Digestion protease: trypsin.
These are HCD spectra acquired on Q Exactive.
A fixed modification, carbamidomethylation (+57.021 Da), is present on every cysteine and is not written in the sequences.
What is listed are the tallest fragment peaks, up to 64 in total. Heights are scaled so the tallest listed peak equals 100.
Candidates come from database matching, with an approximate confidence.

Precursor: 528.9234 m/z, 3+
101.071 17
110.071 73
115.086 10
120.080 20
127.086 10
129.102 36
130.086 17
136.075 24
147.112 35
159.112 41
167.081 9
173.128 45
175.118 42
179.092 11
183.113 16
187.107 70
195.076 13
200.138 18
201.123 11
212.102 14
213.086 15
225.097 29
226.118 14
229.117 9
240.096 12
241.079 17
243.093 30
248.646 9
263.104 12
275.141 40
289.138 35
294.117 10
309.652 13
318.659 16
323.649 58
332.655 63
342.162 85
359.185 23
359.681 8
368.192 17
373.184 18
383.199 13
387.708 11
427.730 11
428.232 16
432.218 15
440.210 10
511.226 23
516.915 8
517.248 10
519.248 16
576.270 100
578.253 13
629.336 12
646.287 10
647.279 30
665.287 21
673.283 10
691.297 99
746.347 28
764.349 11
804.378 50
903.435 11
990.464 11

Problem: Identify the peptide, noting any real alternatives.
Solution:
1. QELSHSVIDGSQER: 99%

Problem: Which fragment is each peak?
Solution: 175.12 -> y1 | 432.22 -> y3 | 519.25 -> y4 | 576.27 -> y5 | 691.30 -> y6 | 804.38 -> y7 | 673.28 -> y6-H2O | 240.10 -> b2-H2O | 241.08 -> b2-NH3 | 440.21 -> b4-H2O | 578.25 -> b5-NH3 | 289.14 -> b5-H2O^2+ | 665.29 -> b6-NH3 | 332.66 -> b6-H2O^2+ | 764.35 -> b7-NH3 | 101.07 -> a1 | 110.07 -> imm(H)

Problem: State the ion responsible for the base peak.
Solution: m/z 576.270 is assigned as y5, that is, the last 5 residues (GSQER), charge 1+.